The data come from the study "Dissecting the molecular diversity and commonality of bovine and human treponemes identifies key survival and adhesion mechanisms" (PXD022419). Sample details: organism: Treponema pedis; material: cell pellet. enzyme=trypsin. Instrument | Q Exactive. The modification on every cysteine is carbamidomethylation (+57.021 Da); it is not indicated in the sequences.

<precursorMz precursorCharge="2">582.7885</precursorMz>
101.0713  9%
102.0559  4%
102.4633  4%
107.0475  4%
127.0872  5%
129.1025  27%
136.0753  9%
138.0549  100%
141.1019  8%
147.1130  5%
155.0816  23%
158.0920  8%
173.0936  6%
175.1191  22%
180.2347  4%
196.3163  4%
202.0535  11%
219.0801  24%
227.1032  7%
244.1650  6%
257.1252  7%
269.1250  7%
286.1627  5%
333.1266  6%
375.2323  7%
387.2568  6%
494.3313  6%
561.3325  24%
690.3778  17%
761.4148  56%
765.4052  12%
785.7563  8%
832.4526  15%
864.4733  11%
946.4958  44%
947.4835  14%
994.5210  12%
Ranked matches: {"AM[+15.9949]NAAESVSIR": "very strong"}
Calculated mass: 1163.5605 Da
Precursor error: +1.7 ppm
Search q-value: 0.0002
Ions assigned:
Imm-E 102.0559
b_2-CH4SO 155.0816
y_1-NH3 158.0920
y_1 175.1191
b_2 219.0801
internal NAA 257.1252
b_3-CH4SO 269.1250
b_3 333.1266
y_3 375.2323
y_5 561.3325
y_6 690.3778
y_7 761.4148
y_8 832.4526
y_9 946.4958